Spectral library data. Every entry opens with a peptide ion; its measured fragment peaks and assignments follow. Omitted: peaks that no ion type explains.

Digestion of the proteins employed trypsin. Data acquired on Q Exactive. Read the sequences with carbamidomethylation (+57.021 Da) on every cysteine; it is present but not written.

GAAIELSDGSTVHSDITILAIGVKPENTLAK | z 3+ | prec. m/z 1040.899
[215.139, 6] IT internal
[218.150, 11] y2
[243.135, 5] IE internal
[285.192, 23] a4
[313.188, 16] b4
[314.172, 5] AIE internal
[341.146, 4] PEN internal
[414.236, 17] a5
[424.221, 4] b5-18
[442.228, 32] b5
[546.326, 5] y5
[754.414, 7] y7-18
[772.420, 100] y7
[827.906, 4] b17^2
[900.516, 45] y8
[999.586, 18] y9
[1002.076, 4] y19-17^2
[1056.606, 97] y10
[1169.686, 35] y11
[1275.186, 6] y25-17^2
[1353.802, 11] y13
[1354.805, 12] y13 iso1
[1396.244, 7] y27-17^2
[1567.946, 13] y15
[1883.077, 13] y18
[2020.140, 15] y19
[2566.372, 79] y25
Confidence: secure

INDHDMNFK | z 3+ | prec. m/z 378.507
[84.081, 25] Imm-K-17
[86.097, 100] Imm-L/I
[88.040, 4] Imm-D
[104.053, 3] Imm-M
[110.072, 17] Imm-H
[120.081, 30] Imm-F
[129.102, 24] y1-18
[130.087, 14] y1-17
[147.113, 16] y1
[202.082, 3] ND-28 internal
[225.099, 2] DH-28 internal
[230.077, 2] ND internal
[246.091, 2] MN internal
[253.093, 11] DH internal
[294.181, 11] y2
[361.117, 2] DMN internal
[367.135, 6] NDH internal
[368.120, 3] DHD internal
[391.197, 3] y3-17
[408.225, 5] y3
[444.688, 3] y7-18^2
[453.693, 5] y7^2
[482.163, 9] NDHD internal
[498.176, 5] HDMN internal
[510.715, 2] y8^2
[539.264, 9] y4
[637.262, 2] y5-17
[654.292, 18] y5
[791.351, 28] y6
[1003.392, 7] y8-17
Confidence: secure